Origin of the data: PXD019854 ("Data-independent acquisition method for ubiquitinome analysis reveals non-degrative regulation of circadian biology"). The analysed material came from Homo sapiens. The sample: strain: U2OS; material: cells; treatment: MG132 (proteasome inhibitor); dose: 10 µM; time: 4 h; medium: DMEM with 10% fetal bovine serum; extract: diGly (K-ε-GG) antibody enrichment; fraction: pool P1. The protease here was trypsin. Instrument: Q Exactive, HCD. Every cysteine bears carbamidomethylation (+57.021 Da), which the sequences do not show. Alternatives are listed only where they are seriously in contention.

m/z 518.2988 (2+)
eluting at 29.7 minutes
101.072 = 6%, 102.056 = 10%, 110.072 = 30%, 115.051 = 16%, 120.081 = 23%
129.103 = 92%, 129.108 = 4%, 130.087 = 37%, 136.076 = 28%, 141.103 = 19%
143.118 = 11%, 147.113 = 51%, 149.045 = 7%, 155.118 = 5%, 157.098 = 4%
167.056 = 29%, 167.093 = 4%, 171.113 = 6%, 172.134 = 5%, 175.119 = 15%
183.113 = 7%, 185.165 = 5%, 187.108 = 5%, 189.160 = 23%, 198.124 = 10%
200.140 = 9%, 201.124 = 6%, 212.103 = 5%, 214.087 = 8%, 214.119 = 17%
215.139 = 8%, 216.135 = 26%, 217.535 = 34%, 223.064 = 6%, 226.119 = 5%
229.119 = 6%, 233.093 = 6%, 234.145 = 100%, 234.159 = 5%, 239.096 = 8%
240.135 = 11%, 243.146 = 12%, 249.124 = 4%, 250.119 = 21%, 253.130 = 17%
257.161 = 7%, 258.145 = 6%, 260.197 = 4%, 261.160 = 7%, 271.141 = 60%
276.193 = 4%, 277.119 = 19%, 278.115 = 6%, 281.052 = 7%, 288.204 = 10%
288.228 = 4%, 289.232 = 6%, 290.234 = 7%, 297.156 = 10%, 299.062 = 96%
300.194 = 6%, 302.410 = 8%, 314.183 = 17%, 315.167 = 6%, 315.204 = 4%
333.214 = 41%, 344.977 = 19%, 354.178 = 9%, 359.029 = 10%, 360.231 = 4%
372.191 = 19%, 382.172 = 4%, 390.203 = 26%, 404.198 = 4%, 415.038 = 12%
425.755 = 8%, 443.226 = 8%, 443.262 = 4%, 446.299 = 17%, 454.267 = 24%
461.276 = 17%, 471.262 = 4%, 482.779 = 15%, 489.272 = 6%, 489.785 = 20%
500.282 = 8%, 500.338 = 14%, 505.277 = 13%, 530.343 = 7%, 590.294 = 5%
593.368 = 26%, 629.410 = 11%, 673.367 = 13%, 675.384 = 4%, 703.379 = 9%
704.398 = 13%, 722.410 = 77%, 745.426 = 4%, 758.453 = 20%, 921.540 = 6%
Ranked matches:
1. AK(+114.04)EFLVSK | very high
Elemental formula: C47H78N12O14
Share of listed intensity explained: 42%
Protein match: Protein MMS22-like (MMS22L, Q6ZRQ5)
Residues: 603-610
Organism: Homo sapiens
Assignments: y2 234.145; y1-18 129.103; y6 722.410; y1 147.113; y3 333.214; y1-17 130.087; internal EFL 390.203; y5 593.368; y2-18 216.135; Imm-F 120.081; internal EFL-18 372.191; y4 446.299; b2 314.183; y7^2 482.779; y6-18 704.398; b2-17 297.156; Imm-E 102.056; b5 703.379; b3 443.226; y4-17^2 215.139; internal EFLV 489.272; internal LVS 300.194; b4 590.294; internal FLV 360.231; a5 675.384; y3-18 315.204